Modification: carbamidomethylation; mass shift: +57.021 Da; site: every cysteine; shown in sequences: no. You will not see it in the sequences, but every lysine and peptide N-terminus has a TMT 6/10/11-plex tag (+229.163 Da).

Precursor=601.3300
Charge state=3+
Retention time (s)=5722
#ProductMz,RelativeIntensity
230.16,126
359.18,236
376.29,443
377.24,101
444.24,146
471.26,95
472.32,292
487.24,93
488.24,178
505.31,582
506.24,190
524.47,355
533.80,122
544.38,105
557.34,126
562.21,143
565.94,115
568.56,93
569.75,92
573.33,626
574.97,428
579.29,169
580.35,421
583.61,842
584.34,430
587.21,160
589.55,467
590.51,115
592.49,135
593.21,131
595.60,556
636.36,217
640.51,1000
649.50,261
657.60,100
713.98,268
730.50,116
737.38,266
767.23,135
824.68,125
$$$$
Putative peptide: SNSLVSTFTMEK
Confidence: very likely
Modified residues: only the fixed ones
Formula: C73[13C]8H134N16[15N]2O25S
Calculated mass: 1800.9697 Da
Mass error: -0.9 ppm
Share of listed intensity explained: 58%
Backbone bonds with an ion: 5 of 11
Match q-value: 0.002
Observed mass: 1800.968 Da
Stretches of unproven order: S1-V5, S6-F8
Peak assignments: {"376.29": "y1", "505.31": "y2", "636.36": "y3", "737.38": "y4", "730.50": "b5", "583.61": "b9²⁺", "649.50": "b10²⁺", "713.98": "b11²⁺", "359.18": "y1-NH3", "487.24": "y2-H2O", "488.24": "y2-NH3", "524.47": "b8-H2O²⁺", "574.97": "b9-H2O²⁺", "640.51": "b10-H2O²⁺", "595.60": "p-H2O³⁺", "377.24": "y1 M+1", "506.24": "y2 M+1"}

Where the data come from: Organism: Homo sapiens. Sample details: fraction: 17. Peptides were produced with trypsin as the protease. Instrument: Orbitrap Fusion Lumos, CID. Fragment m/z values are accurate only to about 0.5.